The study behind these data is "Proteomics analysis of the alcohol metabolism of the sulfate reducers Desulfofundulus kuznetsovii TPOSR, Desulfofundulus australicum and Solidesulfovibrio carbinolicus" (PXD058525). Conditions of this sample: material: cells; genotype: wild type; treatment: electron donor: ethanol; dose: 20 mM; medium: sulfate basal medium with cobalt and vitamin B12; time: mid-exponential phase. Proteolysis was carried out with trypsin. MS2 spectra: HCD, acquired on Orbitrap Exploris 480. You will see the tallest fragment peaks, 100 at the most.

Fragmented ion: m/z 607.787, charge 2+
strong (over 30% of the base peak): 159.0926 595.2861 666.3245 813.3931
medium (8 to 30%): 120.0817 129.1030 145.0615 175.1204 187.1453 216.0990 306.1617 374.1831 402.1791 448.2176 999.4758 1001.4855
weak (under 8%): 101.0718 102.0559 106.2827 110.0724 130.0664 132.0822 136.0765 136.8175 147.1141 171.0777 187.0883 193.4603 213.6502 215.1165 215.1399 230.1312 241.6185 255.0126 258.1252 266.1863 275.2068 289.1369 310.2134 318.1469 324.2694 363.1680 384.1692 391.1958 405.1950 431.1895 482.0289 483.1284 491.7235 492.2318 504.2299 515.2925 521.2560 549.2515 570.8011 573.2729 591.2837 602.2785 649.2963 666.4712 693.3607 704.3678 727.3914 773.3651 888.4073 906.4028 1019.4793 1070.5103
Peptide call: SGAWFAFGSER
How sure: secure, 99%
Competing matches: none close
Mods: none
Formula: C56H75N15O16
Calculated mass: 1213.5516 Da
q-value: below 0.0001
Ion assignments:
  813.3931 y7
  666.3245 y6
  159.0926 W immonium
  595.2861 y5
  448.2176 y4
  999.4758 y8
  145.0615 b2
  402.1791 b4
  374.1831 a4
  216.0990 b3
  175.1204 y1
  120.0817 F immonium
  258.1252 int. AW
  230.1312 int. AW-CO
  549.2515 b5
  491.7235 y8-NH3(2+)
  405.1950 int. AWF
  391.1958 y3
  521.2560 a5
  102.0559 E immonium
  1070.5103 y9
  649.2963 y6-NH3
  431.1895 y4-NH3
  363.1680 int. AFGS
  602.2785 b6-H2O
  384.1692 b4-H2O